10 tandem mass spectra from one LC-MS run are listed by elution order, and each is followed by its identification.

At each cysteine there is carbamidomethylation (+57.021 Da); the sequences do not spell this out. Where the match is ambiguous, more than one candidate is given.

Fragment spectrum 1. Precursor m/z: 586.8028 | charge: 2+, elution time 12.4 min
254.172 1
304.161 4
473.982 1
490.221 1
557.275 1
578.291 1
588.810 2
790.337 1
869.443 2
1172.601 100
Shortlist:
  IRIEGNADER	good
Intensity explained: 94%
Taxon: Caulobacter vibrioides
Assignments:
* 304.161 = y2
* 490.221 = y4
* 790.337 = y7
* 869.443 = b8
* 578.291 = p-NH3 2+
* 1172.601 = p

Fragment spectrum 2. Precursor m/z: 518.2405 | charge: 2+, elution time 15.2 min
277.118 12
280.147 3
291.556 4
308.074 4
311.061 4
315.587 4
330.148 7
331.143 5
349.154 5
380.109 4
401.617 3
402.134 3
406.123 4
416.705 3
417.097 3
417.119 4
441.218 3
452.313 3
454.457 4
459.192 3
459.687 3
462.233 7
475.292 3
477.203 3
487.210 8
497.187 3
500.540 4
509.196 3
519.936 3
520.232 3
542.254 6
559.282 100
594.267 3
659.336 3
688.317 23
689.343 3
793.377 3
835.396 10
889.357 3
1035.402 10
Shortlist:
  EAFEPGETR	firm
Intensity explained: 60%
Taxon: Caulobacter vibrioides
Assignments:
* 462.233 = y4
* 559.282 = y5
* 280.147 = y5 2+
* 688.317 = y6
* 835.396 = y7
* 477.203 = b4
* 542.254 = y5-NH3
* 330.148 = b3-H2O
* 459.192 = b4-H2O
* 277.118 = FE internal

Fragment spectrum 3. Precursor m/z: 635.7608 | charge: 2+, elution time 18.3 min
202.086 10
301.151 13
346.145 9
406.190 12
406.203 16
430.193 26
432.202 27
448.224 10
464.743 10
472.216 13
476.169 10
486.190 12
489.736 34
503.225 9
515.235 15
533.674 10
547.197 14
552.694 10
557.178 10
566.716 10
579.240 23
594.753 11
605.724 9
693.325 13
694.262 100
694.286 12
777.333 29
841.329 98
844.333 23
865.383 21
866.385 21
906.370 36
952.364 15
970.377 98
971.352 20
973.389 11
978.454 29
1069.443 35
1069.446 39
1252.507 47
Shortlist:
  SNVEFDM[Oxidation]CPR	firm
Intensity explained: 49%
Taxon: Caulobacter vibrioides
Assignments:
* 432.202 = y3
* 579.240 = y4
* 694.262 = y5
* 841.329 = y6
* 970.377 = y7
* 1069.443 = y8
* 202.086 = b2
* 301.151 = b3
* 430.193 = b4
* 777.333 = y6-CH4SO
* 952.364 = y7-H2O

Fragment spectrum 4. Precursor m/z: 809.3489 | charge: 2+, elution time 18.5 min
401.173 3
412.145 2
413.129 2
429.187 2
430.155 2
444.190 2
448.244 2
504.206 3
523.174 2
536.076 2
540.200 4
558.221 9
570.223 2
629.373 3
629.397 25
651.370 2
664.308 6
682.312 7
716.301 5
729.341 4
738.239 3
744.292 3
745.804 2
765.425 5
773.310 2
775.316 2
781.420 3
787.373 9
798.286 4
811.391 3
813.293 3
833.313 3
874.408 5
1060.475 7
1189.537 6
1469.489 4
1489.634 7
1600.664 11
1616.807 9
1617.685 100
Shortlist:
  GANGEEWSPENYHK	good
Intensity explained: 56%
Taxon: Caulobacter vibrioides
Assignments:
* 787.373 = y6
* 874.408 = y7
* 1060.475 = y8
* 1189.537 = y9
* 1489.634 = y12
* 558.221 = b6
* 744.292 = b7
* 429.187 = y7-NH3 2+
* 412.145 = b5-NH3
* 540.200 = b6-H2O
* 716.301 = a7
* 1617.685 = p

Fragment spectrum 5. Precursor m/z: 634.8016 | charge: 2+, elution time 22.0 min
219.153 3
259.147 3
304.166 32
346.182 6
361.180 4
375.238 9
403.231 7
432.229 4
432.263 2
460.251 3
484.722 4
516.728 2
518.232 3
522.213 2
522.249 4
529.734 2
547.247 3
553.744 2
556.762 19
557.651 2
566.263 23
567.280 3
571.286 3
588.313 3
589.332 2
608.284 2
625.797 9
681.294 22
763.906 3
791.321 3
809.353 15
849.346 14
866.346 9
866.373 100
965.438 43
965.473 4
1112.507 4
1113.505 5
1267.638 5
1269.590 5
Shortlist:
  GVFVGQDGYGNR	firm
Intensity explained: 80%
Taxon: Caulobacter vibrioides
Assignments:
* 346.182 = y3
* 566.263 = y5
* 681.294 = y6
* 809.353 = y7
* 866.373 = y8
* 965.438 = y9
* 1112.507 = y10
* 556.762 = y10 2+
* 304.166 = b3
* 403.231 = b4
* 460.251 = b5
* 588.313 = b6
* 849.346 = y8-NH3
* 571.286 = b6-NH3
* 375.238 = a4
* 625.797 = p-H2O 2+
* 1113.505 = y10 13C

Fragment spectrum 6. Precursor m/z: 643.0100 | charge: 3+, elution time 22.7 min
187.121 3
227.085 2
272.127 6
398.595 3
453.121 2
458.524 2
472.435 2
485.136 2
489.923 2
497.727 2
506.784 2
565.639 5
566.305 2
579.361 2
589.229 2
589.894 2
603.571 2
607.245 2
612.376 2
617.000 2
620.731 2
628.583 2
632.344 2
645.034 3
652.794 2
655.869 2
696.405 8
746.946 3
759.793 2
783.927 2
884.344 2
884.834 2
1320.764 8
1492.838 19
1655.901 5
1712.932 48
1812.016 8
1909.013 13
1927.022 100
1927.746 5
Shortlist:
  DVGYTAYKGGQIKANLTK	good
Intensity explained: 73%
Assignments:
* 579.361 = y11 2+
* 1320.764 = y12
* 696.405 = y13 2+
* 1492.838 = y14
* 1655.901 = y15
* 1712.932 = y16
* 1812.016 = y17
* 272.127 = b3
* 506.784 = y10-NH3 2+
* 497.727 = b10-H2O 2+
* 1927.022 = p

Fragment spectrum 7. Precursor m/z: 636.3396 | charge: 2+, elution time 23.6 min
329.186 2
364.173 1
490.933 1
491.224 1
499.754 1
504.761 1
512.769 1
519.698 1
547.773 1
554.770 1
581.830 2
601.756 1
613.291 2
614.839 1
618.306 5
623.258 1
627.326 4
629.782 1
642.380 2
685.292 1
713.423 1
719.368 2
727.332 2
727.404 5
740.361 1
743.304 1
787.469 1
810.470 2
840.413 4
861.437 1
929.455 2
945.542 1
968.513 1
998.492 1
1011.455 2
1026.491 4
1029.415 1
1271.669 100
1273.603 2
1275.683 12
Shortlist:
  RETPENLWVK	good
Intensity explained: 67%
Taxon: Caulobacter vibrioides
Assignments:
* 613.291 = b5
* 727.332 = b6
* 364.173 = b6 2+
* 840.413 = b7
* 1026.491 = b8
* 968.513 = y8-H2O
* 554.770 = b9-NH3 2+
* 998.492 = a8
* 627.326 = p-H2O 2+
* 1271.669 = p

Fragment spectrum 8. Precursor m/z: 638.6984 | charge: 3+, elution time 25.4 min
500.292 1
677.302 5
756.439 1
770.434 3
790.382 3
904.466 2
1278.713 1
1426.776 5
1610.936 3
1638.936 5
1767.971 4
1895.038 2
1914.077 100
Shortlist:
  RVPVYIDRPTTQIVEK	good
Intensity explained: 89%
Taxon: Caulobacter vibrioides
Assignments:
* 500.292 = b8 2+
* 1426.776 = b12
* 770.434 = b13 2+
* 1638.936 = b14
* 1767.971 = b15
* 1610.936 = a14
* 1914.077 = p

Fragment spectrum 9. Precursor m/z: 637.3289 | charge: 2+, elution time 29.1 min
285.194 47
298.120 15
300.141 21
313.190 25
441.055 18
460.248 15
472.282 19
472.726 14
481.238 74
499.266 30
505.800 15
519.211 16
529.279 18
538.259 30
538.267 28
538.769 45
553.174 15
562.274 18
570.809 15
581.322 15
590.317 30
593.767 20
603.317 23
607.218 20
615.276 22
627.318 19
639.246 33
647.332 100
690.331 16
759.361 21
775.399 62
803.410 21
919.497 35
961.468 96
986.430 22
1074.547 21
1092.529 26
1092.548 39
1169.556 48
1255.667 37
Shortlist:
  GAAIWQGAGSIDK	good
Intensity explained: 41%
Taxon: Caulobacter vibrioides
Assignments:
* 590.317 = y6
* 647.332 = y7
* 775.399 = y8
* 961.468 = y9
* 481.238 = y9 2+
* 1074.547 = y10
* 313.190 = b4
* 499.266 = b5
* 627.318 = b6
* 472.726 = y9-NH3 2+
* 529.279 = y10-NH3 2+

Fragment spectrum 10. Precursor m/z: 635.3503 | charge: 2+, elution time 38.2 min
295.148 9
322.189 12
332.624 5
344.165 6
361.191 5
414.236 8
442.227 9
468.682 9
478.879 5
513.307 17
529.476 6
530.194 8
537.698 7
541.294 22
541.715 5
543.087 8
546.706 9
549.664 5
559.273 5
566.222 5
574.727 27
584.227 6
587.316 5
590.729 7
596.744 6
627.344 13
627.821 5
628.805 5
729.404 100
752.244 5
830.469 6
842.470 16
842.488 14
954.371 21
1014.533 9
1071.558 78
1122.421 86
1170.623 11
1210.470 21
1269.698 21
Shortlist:
  VVGGDIPASIWR	good
Intensity explained: 41%
Taxon: Caulobacter vibrioides
Assignments:
* 729.404 = y6
* 842.488 = y7
* 1014.533 = y9
* 1071.558 = y10
* 1170.623 = y11
* 541.294 = b6
* 1269.698 = p

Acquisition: The sample was sourced from Caulobacter vibrioides NA1000. Experimental condition: strain: NA1000; medium: PYE. Peptides were generated by digestion with trypsin. Data were collected on timsTOF Pro.